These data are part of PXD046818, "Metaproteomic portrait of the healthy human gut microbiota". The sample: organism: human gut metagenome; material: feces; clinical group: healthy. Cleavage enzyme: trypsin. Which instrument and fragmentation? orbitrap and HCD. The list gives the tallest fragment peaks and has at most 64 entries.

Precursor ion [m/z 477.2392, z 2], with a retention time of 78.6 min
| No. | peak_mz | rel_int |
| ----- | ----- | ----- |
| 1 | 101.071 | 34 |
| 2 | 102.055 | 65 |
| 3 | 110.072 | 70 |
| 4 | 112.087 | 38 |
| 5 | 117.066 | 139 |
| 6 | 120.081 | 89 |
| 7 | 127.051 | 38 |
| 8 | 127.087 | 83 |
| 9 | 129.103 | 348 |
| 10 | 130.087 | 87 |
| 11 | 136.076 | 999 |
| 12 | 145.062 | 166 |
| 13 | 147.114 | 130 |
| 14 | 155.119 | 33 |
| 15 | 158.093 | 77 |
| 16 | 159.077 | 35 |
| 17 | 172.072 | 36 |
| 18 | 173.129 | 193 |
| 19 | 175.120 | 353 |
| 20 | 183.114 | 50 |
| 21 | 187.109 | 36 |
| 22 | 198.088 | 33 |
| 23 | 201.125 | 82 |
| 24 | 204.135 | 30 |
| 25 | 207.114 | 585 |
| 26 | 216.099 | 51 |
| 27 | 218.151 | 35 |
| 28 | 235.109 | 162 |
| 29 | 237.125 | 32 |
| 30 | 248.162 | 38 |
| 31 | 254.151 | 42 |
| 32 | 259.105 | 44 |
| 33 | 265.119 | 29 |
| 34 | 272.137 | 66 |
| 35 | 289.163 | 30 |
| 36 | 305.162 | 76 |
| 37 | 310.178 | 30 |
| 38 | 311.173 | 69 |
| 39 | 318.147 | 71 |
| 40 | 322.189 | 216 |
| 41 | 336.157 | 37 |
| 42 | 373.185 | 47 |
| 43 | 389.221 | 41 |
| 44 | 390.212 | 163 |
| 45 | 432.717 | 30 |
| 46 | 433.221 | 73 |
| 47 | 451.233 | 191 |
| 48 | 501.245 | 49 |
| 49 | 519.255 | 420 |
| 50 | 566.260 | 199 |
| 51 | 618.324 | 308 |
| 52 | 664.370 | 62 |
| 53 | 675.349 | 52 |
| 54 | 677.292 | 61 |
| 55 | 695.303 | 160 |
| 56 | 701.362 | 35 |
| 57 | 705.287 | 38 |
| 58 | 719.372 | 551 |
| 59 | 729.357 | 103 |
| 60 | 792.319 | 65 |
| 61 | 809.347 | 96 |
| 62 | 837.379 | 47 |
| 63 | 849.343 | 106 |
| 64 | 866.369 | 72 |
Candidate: AYTVETNR (confidence 0.99)
Modified residues: none
Chemical formula: C40H64N12O15
Precursor error: +2.6 ppm
Backbone bonds with an ion: 6 of 7
Residues whose order the peaks leave open: A1-Y2
Annotated peaks: imm. Y 136.076, a(2) 207.114, y(6) 719.372, y(4) 519.255, y(1) 175.120, y(5) 618.324, internal TV-CO 173.129, y(3) 390.212, b(2) 235.109, internal TV 201.125, y(1)-NH3 158.093, b(3)-H2O 318.147, y(2)-NH3 272.137, imm. E 102.055, internal TN 216.099, internal TV-H2O 183.114, y(4)-H2O 501.245, y(3)-NH3 373.185, imm. R-NH3 112.087, b(3) 336.157, y(6)-H2O 701.362, internal TN-H2O 198.088, internal YT-CO 237.125, y(2) 289.163, y(7)-H2O²⁺ 432.717, internal YT 265.119
Apparently also in the isolation window: SGNEDEFR, 2+, precursor 477.20. Ions: b(2) 145.062, b(3) 259.105, y(2) 322.189, y(3) 451.233, y(4) 566.260, y(5) 695.303, y(6) 809.347, y(7) 866.369